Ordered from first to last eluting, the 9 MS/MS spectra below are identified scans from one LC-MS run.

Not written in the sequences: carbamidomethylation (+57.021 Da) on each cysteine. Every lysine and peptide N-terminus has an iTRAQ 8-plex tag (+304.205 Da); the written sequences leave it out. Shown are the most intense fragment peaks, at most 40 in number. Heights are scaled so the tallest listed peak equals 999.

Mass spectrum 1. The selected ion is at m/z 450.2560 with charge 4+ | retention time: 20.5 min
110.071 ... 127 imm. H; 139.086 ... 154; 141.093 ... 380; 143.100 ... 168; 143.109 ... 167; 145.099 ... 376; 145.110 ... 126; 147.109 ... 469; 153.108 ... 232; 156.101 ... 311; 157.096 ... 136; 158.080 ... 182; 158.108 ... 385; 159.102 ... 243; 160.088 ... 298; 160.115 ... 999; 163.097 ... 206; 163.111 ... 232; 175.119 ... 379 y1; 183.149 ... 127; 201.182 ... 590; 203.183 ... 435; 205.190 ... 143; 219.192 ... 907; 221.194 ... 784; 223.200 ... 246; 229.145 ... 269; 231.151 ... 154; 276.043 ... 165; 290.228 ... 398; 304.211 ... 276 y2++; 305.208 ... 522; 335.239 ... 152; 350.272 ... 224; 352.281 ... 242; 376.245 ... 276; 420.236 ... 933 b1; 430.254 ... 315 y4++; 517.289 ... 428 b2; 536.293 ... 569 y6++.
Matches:
  DPPLPDHDKR 99%
Chemical formula: C65[13C]14H128N22[15N]2O23; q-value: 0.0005; Species: Penaeus vannamei

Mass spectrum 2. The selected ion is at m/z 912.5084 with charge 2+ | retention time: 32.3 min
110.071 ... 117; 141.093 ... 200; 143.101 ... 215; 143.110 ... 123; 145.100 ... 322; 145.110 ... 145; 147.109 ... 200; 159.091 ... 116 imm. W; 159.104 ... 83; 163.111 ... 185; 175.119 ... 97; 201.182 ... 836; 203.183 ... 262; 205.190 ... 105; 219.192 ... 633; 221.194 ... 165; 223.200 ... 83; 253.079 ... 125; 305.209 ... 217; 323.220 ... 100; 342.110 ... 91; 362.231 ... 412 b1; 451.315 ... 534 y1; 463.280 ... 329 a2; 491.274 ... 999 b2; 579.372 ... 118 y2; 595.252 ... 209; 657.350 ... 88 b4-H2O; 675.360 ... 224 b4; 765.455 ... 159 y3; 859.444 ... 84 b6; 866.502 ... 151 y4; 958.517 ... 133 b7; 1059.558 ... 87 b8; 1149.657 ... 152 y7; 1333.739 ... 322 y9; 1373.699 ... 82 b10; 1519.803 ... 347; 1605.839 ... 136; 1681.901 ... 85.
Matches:
  GEPSPSVTWQK 99%
Chemical formula: C68[13C]14H130N20[15N]2O24; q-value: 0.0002; Species: Penaeus vannamei

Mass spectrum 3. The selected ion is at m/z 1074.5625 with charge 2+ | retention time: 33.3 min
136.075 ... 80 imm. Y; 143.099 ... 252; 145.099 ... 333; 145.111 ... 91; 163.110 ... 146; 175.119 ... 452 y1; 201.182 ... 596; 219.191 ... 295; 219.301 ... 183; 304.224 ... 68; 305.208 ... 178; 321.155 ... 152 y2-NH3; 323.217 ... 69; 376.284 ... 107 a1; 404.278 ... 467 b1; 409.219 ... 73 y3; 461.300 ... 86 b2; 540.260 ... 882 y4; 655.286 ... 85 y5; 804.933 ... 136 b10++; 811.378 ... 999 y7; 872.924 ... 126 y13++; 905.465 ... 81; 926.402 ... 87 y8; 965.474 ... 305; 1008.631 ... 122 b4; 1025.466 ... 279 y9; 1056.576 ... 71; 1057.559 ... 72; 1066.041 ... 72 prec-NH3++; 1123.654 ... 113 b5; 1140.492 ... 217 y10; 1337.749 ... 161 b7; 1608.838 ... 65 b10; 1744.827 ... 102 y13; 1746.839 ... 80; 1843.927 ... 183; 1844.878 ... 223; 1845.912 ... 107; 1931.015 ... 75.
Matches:
  VGKDDVDGVDMAYR 99%
Chemical formula: C78[13C]14H150N24[15N]2O30S; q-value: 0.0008; Species: Penaeus vannamei

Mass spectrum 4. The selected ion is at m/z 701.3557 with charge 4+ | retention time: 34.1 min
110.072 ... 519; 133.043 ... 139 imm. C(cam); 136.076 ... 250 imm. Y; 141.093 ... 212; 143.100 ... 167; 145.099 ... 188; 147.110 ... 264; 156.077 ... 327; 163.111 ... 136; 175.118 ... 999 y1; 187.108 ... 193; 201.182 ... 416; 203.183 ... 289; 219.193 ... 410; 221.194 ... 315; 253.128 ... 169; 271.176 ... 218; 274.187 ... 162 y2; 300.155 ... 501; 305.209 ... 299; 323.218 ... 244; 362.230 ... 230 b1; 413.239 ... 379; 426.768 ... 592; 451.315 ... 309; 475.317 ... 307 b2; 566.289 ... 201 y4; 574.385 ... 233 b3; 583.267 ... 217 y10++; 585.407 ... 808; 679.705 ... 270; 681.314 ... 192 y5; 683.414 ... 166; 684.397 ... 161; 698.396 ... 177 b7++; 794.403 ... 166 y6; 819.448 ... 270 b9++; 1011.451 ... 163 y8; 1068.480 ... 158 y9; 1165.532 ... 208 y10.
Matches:
  GLVCNKDQNPGGCLDYEVR 99%
Chemical formula: C104[13C]14H192N34[15N]2O38S2; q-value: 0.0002; Species: Penaeus vannamei

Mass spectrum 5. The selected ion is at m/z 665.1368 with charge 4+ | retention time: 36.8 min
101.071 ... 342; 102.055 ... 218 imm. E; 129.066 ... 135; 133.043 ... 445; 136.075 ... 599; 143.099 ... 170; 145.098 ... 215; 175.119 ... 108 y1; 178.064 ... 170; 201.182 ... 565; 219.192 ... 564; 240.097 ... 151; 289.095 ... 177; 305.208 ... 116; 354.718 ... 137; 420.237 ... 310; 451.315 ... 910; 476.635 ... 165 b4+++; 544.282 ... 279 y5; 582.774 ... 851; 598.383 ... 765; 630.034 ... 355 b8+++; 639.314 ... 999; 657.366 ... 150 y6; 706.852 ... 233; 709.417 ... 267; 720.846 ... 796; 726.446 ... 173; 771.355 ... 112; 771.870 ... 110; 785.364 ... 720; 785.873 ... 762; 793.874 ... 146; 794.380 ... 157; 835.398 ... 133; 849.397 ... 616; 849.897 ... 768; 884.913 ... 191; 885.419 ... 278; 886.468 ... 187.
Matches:
  KKEEPTFDLLSNPAR 90%
Chemical formula: C98[13C]21H197N30[15N]3O34; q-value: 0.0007

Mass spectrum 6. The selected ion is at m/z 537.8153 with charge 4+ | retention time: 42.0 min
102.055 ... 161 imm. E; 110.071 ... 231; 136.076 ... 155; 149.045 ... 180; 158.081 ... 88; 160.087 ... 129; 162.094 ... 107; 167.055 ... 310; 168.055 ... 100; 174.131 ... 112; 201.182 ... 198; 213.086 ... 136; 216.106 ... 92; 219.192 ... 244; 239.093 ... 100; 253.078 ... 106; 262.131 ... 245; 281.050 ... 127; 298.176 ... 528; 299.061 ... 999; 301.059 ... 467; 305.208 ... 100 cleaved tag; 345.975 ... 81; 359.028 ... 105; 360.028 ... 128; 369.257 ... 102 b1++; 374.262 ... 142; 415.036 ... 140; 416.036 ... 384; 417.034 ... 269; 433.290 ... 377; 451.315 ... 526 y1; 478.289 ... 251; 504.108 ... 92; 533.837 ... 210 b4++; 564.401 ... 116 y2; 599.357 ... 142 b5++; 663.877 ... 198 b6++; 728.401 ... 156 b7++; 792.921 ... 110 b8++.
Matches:
  KLSEMEEELK 99%
Chemical formula: C73[13C]21H162N21[15N]3O29S; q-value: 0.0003; Species: Penaeus vannamei

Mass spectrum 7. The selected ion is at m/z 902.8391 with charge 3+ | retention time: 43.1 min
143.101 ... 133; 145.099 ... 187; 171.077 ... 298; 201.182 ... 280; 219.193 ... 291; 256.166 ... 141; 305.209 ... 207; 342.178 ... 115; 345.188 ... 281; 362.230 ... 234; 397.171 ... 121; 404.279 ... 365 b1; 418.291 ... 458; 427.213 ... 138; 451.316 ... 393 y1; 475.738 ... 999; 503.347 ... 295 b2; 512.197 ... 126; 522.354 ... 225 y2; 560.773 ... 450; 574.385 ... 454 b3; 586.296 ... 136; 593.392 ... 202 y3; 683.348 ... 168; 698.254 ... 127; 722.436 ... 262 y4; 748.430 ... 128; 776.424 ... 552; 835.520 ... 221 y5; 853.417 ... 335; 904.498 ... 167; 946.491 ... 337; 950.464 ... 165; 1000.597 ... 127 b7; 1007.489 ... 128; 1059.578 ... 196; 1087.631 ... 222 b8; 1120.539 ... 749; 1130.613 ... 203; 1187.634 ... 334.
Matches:
  VVAPTIDSPACQSQLIEAAK 99%
Chemical formula: C104[13C]14H200N30[15N]2O37S; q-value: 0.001; Species: Penaeus vannamei

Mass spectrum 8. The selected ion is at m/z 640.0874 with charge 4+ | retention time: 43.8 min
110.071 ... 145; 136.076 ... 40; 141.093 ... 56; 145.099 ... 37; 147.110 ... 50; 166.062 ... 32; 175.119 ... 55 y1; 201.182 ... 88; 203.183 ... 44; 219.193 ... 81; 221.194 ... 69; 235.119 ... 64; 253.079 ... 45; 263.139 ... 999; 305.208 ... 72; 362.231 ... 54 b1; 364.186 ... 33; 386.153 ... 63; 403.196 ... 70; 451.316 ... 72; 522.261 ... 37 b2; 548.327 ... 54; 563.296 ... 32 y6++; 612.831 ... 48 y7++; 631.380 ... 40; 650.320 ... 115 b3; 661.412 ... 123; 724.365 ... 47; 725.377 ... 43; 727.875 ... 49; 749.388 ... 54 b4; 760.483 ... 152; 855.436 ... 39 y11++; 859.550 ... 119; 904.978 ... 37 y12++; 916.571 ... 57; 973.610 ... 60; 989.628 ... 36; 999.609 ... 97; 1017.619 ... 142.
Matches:
  GCQVVEDQLVEEMKER 90%
Chemical formula: C93[13C]14H181N29[15N]2O36S2; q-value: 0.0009

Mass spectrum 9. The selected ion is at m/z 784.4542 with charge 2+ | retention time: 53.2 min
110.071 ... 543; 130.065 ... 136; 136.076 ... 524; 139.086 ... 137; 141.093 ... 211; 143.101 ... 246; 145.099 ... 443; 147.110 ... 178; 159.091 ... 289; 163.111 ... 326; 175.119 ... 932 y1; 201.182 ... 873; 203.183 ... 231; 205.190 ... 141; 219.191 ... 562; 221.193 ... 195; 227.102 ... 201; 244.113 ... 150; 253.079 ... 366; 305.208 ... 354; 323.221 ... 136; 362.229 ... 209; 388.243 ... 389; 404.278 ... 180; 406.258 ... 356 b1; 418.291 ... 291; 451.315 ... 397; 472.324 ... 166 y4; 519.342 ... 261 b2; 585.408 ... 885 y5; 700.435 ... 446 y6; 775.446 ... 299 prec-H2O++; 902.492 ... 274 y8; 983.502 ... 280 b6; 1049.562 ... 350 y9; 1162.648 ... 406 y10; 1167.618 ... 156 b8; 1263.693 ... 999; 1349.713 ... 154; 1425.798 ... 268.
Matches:
  TLFSDDIALIR 99%
Chemical formula: C64[13C]7H118N17[15N]O21; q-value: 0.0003; Species: Penaeus vannamei

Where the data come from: Origin (species): Penaeus vannamei. Sample details: material: hepatopancreas; treatment: white spot syndrome virus infection; time: 12 h post infection. Digestion enzyme: trypsin. Data were collected on Q Exactive HF.